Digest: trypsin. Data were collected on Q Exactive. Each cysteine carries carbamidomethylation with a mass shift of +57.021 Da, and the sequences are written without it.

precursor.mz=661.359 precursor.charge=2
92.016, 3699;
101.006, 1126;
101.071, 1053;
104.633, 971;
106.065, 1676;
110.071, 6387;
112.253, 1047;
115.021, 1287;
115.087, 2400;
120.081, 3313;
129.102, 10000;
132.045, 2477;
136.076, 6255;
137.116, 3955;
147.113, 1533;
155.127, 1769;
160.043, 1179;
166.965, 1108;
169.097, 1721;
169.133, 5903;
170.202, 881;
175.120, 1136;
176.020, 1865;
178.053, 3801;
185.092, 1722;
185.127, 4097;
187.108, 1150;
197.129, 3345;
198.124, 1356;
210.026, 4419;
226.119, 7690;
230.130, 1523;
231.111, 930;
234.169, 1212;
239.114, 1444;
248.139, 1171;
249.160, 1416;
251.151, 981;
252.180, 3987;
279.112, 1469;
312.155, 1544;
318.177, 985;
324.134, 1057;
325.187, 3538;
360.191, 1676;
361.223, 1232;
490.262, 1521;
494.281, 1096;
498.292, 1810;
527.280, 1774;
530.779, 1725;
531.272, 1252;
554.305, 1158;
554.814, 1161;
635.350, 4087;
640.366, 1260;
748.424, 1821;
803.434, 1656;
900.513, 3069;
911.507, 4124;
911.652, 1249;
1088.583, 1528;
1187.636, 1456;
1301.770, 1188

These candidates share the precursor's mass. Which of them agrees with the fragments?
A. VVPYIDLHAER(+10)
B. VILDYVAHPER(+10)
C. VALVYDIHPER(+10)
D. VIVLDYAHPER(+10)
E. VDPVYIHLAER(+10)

Final answer: E, VDPVYIHLAER(+10).

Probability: 99%
Peaks accounted for:
* 185.127 = y1
* 498.292 = y4
* 635.350 = y5
* 318.177 = y5 2+
* 748.424 = y6
* 911.507 = y7
* 554.305 = y9 2+
* 312.155 = b3
* 187.108 = a2
* 360.191 = int PVY
* 110.071 = immonium H
* 136.076 = immonium Y